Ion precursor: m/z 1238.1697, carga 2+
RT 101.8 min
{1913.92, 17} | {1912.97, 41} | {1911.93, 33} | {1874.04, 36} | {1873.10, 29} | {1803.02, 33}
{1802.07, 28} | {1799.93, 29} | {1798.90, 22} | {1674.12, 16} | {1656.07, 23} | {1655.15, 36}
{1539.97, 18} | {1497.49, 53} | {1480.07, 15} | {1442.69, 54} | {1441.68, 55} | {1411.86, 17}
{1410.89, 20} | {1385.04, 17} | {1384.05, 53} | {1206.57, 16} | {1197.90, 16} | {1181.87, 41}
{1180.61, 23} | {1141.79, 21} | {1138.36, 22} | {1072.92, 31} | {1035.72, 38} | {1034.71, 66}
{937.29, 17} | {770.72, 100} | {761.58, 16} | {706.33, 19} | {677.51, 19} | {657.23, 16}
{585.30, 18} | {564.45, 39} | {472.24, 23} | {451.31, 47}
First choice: (ac)-ASMGTLAFDEYGRPFLIIK(tmtpro), firm
Mods: acetylation on the N-terminus and a TMTpro tag on K19
Calculated mass: 2474.3204 Da
Error: +1.8 ppm
Species: Homo sapiens
Precursor neutral mass: 2474.325 Da
Interpreted peaks:
{1913.92, 17} <?> | {1912.97, 41} <b17 isotope> | {1911.93, 33} <b17> | {1874.04, 36} <y13 isotope> | {1873.10, 29} <y13> | {1803.02, 33} <y12 isotope>
{1802.07, 28} <y12> | {1799.93, 29} <b16 isotope> | {1798.90, 22} <b16> | {1674.12, 16} <?> | {1656.07, 23} <y11 isotope> | {1655.15, 36} <y11>
{1539.97, 18} <y10> | {1497.49, 53} <?> | {1480.07, 15} <?> | {1442.69, 54} <b13 isotope> | {1441.68, 55} <b13> | {1411.86, 17} <y9 isotope>
{1410.89, 20} <y9> | {1385.04, 17} <?> | {1384.05, 53} <?> | {1206.57, 16} <?> | {1197.90, 16} <?> | {1181.87, 41} <y18++>
{1180.61, 23} <?> | {1141.79, 21} <?> | {1138.36, 22} <y17++> | {1072.92, 31} <y16++> | {1035.72, 38} <y6 isotope> | {1034.71, 66} <y6>
{937.29, 17} <y13++> | {770.72, 100} <y10++> | {761.58, 16} <y10-H2O++ or b14-NH3++> | {706.33, 19} <y9++> | {677.51, 19} <y3> | {657.23, 16} <?>
{585.30, 18} <b6-H2O> | {564.45, 39} <y2> | {472.24, 23} <b5-H2O> | {451.31, 47} <y1>

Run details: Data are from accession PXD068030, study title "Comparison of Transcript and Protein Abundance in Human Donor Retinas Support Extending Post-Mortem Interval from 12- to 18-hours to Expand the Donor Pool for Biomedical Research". Sampled organism(s): Homo sapiens. Protein cleavage by trypsin. Spectra from Orbitrap Eclipse, fragmentation method CID. Fragment masses are of low resolution, good to about 0.5 m/z.